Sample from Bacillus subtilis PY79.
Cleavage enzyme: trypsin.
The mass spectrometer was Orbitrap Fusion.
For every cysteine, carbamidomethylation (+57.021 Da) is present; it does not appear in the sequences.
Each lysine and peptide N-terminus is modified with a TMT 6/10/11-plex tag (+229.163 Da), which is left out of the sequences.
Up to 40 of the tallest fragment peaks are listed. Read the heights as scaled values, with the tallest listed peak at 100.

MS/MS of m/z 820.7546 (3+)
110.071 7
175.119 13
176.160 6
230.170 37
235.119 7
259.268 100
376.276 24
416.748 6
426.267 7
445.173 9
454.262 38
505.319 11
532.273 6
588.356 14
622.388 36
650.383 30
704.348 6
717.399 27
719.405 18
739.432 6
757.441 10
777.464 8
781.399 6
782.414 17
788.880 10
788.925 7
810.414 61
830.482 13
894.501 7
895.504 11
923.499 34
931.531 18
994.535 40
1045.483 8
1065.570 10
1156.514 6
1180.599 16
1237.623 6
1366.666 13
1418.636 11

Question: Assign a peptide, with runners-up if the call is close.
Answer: SHPVCLAADGEVTIEM(ox)EK (prob. 99%)

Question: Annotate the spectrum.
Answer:
110.071: immonium H
230.170: tag ion
235.119: internal HP
376.276: y1
426.267: a2
454.262: b2
505.319: y2
588.356: y3-CH4SO
622.388: a4
650.383: b4
717.399: y4-CH4SO
781.399: y4
782.414: a5
810.414: b5
830.482: y5-CH4SO
895.504: a6
923.499: b6
931.531: y6-CH4SO
994.535: b7
1065.570: b8
1180.599: b9
1237.623: b10
1366.666: b11

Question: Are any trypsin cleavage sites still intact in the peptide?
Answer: It has none.

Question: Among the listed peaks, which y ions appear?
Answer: y1, y2 and y4.

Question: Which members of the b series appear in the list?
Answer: b2, b4, b5, b6, b7, b8, b9, b10 and b11.